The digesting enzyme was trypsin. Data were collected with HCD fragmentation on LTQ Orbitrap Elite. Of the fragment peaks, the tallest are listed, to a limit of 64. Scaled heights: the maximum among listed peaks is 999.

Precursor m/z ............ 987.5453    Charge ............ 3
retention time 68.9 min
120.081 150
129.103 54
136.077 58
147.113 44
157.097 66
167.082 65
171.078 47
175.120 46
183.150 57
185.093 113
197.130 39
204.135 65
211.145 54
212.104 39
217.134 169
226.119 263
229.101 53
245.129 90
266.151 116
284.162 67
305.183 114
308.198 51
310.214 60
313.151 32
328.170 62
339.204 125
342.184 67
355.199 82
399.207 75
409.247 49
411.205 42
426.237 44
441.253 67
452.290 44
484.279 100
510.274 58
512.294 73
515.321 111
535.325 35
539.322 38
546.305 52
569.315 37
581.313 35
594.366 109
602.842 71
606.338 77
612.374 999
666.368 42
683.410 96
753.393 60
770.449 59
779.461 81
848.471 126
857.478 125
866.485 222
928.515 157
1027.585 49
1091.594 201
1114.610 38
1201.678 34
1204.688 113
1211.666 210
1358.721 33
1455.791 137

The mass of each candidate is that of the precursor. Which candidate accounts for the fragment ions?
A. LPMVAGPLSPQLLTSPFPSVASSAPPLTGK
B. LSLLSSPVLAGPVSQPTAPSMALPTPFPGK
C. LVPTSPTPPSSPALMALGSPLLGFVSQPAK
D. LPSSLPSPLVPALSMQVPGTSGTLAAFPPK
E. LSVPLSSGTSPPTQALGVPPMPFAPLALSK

Final answer: A, LPMVAGPLSPQLLTSPFPSVASSAPPLTGK.

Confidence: secure
Annotated peaks:
mz,ion
147.113,y1+
204.135,y2+
305.183,y3+
515.321,y5+
612.374,y6+
683.410,y7+
770.449,y8+
857.478,y9+
928.515,y10+
1027.585,y11+
1114.610,y12+
1211.666,y13+
606.338,y13++
1455.791,y15+
211.145,b2+
342.184,b3+
441.253,b4+
512.294,b5+
569.315,b6+
666.368,b7+
779.461,b8+
866.485,b9+
1091.594,b11+
1204.688,b12+
129.103,y1-H2O+
594.366,y6-H2O+
848.471,b9-H2O+
183.150,a2+
157.097,SP-CO internal
167.082,SP-H2O internal
185.093,SP internal
217.134,PF-CO internal
226.119,PQ internal
229.101,PM internal
245.129,PF internal
266.151,APP internal
284.162,PSV internal
308.198,PPL internal
313.151,SPQ internal
328.170,PMV internal
339.204,PQL internal
355.199,GPLS internal
399.207,PMVA internal
409.247,PPLT internal
426.237,LSPQ internal
452.290,PQLL internal
120.081,immonium F